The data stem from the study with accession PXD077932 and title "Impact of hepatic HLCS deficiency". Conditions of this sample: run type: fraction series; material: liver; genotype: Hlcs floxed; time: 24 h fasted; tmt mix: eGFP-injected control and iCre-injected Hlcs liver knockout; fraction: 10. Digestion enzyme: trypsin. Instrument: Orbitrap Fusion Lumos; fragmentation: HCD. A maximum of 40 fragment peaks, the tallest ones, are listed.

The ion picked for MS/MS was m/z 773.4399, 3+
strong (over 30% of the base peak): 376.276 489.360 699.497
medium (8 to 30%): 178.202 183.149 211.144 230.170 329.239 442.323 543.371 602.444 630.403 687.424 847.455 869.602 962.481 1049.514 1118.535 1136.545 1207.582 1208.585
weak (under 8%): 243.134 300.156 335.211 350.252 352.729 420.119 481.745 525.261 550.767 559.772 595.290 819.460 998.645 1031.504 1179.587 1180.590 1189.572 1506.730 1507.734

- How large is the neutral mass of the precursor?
  That works out to 2317.298 Da: (m/z − 1.00728) × 3.

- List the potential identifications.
  - [TMT6plex]-VLTSGC[Carbamidomethyl]DSSALEGLPLIK[TMT6plex] (99%)

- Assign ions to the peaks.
  183.149	int(LP-CO)
211.144	int(LP)
230.170	whole tag
243.134	int(LE)
300.156	int(LEG)
329.239	b1
350.252	y4++
376.276	y1
420.119	int(SGC[Carbamidomethyl]D)
442.323	b2
489.360	y2
543.371	b3
602.444	y3
630.403	b4
687.424	b5
699.497	y4
819.460	a6
847.455	b6
869.602	y6
962.481	b7
998.645	y7
1031.504	b8-H2O
1049.514	b8
1118.535	b9-H2O
1136.545	b9
1179.587	a10
1180.590	a10 13C
1189.572	b10-H2O
1207.582	b10
1208.585	b10 13C
1506.730	b13
1507.734	b13 13C

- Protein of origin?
  Copper homeostasis protein cutC homolog (Cutc, Q9D8X1), residues 168 to 185.

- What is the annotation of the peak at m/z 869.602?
  The ion y6 gives the peak at m/z 869.602; it corresponds to the last 6 residues (GLPLIK), charge 1+.

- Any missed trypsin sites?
  No missed sites.

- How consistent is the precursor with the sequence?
  From the calculated m/z, 773.4396, an error of +0.4 ppm follows.